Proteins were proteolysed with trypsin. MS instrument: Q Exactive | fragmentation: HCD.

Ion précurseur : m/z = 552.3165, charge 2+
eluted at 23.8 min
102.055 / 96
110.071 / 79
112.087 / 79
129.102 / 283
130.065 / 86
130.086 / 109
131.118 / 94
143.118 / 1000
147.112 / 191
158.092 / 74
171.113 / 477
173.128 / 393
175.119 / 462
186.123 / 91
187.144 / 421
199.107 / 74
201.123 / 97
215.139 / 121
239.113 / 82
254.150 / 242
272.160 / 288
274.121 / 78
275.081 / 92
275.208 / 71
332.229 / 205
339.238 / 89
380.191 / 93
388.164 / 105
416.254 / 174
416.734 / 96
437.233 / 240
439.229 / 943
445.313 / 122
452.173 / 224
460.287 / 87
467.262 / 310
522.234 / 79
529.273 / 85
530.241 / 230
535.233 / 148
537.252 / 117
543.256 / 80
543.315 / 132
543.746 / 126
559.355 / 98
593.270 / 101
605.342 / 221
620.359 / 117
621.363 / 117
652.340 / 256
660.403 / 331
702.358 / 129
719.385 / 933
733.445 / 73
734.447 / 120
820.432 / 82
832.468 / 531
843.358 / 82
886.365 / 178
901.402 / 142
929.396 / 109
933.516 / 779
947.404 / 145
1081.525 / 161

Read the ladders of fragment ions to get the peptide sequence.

The precursor appears at m/z 552.3165 with charge 2+; its neutral mass is 1102.618 Da.

From a start of water plus a proton (19.018), the y ions read from the C-terminal end:
y1 147.112: +128.094 = K
y2 275.208: +128.096 = K
y3 332.229: +57.021 = G
y4 445.313: +113.084 = L/I
y5 605.342: +160.029 = C(+57.02)
y6 719.385: +114.043 = N
y7 832.468: +113.083 = L/I
y8 933.516: +101.048 = T
What is left from the last y ion to MH+: 170.11 = a mass that would fit A + V, or G + L/I

b series, N-terminal residue first, counted from a proton (1.007):
b2 171.113: +170.106 = a mass that would fit A + V, or G + L/I
b3 272.160: +101.047 = T

So far the sequence reads [170.106]TLNC(cam)LGKK, with masses in place of the unread parts. Mass does not tell L from I, so L stands for either.

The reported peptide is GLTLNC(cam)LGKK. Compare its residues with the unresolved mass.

- GL: calculated 170.106, observed 170.106
Peptide mass: 1102.617 Da (calculated).

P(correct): 0.99
Peak identities:
  129.102 y1-H2O
  130.086 y1-NH3
  143.118 a2
  147.112 y1
  171.113 b2
  186.123 GK internal
  187.144 LT-CO internal
  215.139 LT internal
  254.150 b3-H2O
  272.160 b3
  274.121 C(cam)L internal
  275.081 NC(cam) internal
  275.208 y2
  332.229 y3
  388.164 LNC(cam) internal
  416.734 y7++
  445.313 y4
  467.262 y8++
  605.342 y5
  702.358 y6-NH3
  719.385 y6
  832.468 y7
  933.516 y8